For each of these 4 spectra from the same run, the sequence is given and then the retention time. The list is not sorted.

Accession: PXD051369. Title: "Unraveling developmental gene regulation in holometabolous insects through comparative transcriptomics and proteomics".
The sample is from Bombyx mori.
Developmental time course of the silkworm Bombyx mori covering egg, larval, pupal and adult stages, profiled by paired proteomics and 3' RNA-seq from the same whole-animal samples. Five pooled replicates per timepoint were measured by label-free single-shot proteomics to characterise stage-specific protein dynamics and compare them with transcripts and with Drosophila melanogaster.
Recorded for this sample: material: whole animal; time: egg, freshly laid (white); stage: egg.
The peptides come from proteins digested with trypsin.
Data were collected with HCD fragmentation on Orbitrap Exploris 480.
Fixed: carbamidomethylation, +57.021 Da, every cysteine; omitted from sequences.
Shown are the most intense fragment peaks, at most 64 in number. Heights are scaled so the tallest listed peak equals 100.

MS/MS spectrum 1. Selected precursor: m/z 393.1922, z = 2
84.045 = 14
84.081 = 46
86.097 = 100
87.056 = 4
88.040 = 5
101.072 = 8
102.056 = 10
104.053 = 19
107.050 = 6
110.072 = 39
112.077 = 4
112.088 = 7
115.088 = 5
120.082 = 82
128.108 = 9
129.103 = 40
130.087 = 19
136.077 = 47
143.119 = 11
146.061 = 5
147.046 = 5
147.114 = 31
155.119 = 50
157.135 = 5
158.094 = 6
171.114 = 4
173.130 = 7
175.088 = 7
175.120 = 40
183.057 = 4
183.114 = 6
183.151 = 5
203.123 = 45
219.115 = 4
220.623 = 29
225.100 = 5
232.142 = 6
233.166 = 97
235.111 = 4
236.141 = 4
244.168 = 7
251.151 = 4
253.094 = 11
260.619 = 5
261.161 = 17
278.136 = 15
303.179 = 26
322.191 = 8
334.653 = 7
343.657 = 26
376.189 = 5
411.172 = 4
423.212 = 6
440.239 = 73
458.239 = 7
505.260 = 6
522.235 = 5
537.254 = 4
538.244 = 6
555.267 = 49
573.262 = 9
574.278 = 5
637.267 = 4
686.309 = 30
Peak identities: 175.120 y1+, 303.179 y3+, 440.239 y4+, 220.623 y4++, 555.267 y5+, 278.136 y5++, 686.309 y6+, 343.657 y6++, 158.094 y1-NH3+, 423.212 y4-NH3+, 537.254 y5-H2O+, 538.244 y5-NH3+, 334.653 y6-H2O++, 203.123 a2+, 88.040 D immonium, 104.053 M immonium, 110.072 H immonium, 112.088 R-NH3 immonium
Leading candidate: VMDHGAR
Assignment confidence: 99%
Other contenders: none found
RT (min): 32.0

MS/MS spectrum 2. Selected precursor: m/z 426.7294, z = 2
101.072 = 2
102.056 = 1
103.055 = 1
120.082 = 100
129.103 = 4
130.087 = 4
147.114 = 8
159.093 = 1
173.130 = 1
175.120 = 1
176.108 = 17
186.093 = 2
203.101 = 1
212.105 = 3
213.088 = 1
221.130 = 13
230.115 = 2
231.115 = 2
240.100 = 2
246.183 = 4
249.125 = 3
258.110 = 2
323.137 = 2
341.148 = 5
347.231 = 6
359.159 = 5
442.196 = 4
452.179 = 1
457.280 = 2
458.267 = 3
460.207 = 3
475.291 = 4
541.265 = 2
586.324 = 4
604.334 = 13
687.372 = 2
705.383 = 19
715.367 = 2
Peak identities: 147.114 y1+, 246.183 y2+, 347.231 y3+, 475.291 y4+, 604.334 y5+, 705.383 y6+, 249.125 b2+, 129.103 y1-H2O+, 130.087 y1-NH3+, 457.280 y4-H2O+, 458.267 y4-NH3+, 586.324 y5-H2O+, 687.372 y6-H2O+, 231.115 b2-H2O+, 221.130 a2+, 212.105 internal QT-H2O, 230.115 internal QT, 240.100 internal EQ-H2O, 258.110 internal EQ, 341.148 internal TEQ-H2O, 359.159 internal TEQ, 460.207 internal TEQT, 101.072 Q immonium, 102.056 E immonium, 120.082 F immonium
Leading candidate: FTEQTVK
Assignment confidence: 99%
Other contenders: none found
RT (min): 58.2

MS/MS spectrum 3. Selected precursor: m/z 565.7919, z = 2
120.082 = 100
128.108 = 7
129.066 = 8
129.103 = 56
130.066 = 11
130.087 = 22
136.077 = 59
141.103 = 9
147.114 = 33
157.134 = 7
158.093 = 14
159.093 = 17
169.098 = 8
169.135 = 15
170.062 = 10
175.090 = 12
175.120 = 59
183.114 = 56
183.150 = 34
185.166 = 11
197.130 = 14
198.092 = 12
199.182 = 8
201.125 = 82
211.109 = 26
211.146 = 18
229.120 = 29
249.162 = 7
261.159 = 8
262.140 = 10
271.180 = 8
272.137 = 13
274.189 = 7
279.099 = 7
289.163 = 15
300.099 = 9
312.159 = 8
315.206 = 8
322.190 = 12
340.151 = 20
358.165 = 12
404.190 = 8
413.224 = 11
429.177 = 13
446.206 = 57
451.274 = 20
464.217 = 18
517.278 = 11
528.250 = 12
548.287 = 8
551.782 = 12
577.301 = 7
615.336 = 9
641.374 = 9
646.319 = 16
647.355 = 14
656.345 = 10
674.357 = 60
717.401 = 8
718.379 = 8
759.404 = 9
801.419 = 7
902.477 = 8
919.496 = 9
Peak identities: 147.114 y1+, 262.140 y2+, 464.217 y3+, 577.301 y4+, 674.357 y5+, 902.477 y7+, 229.120 b2+, 358.165 b3+, 129.103 y1-H2O+, 130.087 y1-NH3+, 446.206 y3-H2O+, 656.345 y5-H2O+, 211.109 b2-H2O+, 340.151 b3-H2O+, 201.125 a2+, 413.224 internal PIW(ox), 528.250 internal PIW(ox)D, 159.093 W immonium
Leading candidate: EVEVPIW(ox)DK
Assignment confidence: 90%
Other contenders: none found
RT (min): 88.0

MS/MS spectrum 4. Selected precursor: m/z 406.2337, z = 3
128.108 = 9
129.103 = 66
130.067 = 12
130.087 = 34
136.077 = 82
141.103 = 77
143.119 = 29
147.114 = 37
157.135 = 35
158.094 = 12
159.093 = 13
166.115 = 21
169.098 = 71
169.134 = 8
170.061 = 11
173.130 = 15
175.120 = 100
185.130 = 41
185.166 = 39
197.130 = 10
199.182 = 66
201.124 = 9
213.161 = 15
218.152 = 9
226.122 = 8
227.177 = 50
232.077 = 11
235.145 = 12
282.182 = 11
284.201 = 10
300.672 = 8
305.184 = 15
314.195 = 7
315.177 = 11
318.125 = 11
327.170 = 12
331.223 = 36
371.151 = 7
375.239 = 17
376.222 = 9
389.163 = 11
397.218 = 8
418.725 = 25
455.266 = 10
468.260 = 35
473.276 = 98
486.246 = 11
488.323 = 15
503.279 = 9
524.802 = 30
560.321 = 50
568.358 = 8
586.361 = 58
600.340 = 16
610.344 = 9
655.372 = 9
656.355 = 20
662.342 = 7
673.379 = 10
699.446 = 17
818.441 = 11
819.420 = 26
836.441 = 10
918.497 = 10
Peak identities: 175.120 y1+, 331.223 y2+, 166.115 y2++, 673.379 y6+, 836.441 y7+, 418.725 y7++, 468.260 y8++, 524.802 y9++, 560.321 y10++, 169.098 b2+, 282.182 b3+, 158.094 y1-NH3+, 314.195 y2-NH3+, 486.246 y4-NH3+, 655.372 y6-H2O+, 656.355 y6-NH3+, 819.420 y7-NH3+, 141.103 a2+, 157.135 internal AI-CO, 185.130 internal AI, 185.166 internal IV-CO, 213.161 internal IV, 284.201 internal AIV, 136.077 Y immonium
Leading candidate: PAIVYGIGDRR
Assignment confidence: 99%
Other contenders: none found
RT (min): 57.4